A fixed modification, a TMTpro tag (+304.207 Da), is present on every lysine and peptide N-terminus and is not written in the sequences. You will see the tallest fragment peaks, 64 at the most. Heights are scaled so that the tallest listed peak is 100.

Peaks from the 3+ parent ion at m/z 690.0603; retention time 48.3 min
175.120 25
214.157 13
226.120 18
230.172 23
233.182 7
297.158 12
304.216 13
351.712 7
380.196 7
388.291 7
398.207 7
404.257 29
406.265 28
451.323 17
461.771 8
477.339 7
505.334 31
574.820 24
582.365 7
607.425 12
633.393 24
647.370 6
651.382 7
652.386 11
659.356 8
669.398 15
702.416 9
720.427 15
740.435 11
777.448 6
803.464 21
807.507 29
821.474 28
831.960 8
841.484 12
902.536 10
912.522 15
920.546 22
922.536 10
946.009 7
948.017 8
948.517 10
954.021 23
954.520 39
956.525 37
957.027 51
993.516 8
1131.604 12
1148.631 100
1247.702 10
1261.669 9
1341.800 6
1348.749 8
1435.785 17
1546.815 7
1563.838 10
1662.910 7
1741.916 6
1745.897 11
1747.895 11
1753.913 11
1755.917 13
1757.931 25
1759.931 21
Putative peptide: TVQSTVPEDAEKR
Certainty: very strong, 99%
Modified residues: only the fixed ones
Elemental formula: C76[13C]14H152N20[15N]4O30
Monoisotopic mass: 2067.1457 Da
Intensity explained: 52%
Backbone bonds with an ion: 10 of 12
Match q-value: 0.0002
Protein match: Dedicator of cytokinesis protein 11 (Dock11, A2AF47)
Location: 83-95
Precursor neutral mass: 2067.159 Da
Peak assignments:
  175.120 y(1)+
  607.425 y(2)+
  304.216 y(2)++
  807.507 y(4)+
  404.257 y(4)++
  922.536 y(5)+
  461.771 y(5)++
  1148.631 y(7)+
  574.820 y(7)++
  1247.702 y(8)+
  1348.749 y(9)+
  1435.785 y(10)+
  1563.838 y(11)+
  1662.910 y(12)+
  831.960 y(12)++
  406.265 b(1)+
  505.334 b(2)+
  633.393 b(3)+
  720.427 b(4)+
  821.474 b(5)+
  920.546 b(6)+
  1261.669 b(9)+
  1131.604 y(7)-NH3+
  1546.815 y(11)-NH3+
  702.416 b(4)-H2O+
  803.464 b(5)-H2O+
  902.536 b(6)-H2O+
  477.339 a(2)+

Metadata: Origin (species): Mus musculus. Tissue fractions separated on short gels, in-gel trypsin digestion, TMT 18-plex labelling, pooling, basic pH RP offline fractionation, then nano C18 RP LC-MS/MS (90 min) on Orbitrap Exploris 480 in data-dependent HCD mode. The sample: run type: fraction series; material: cerebellum; fraction: 54. The peptides result from digestion with trypsin. Instrument: Orbitrap Exploris 480; fragmentation: HCD.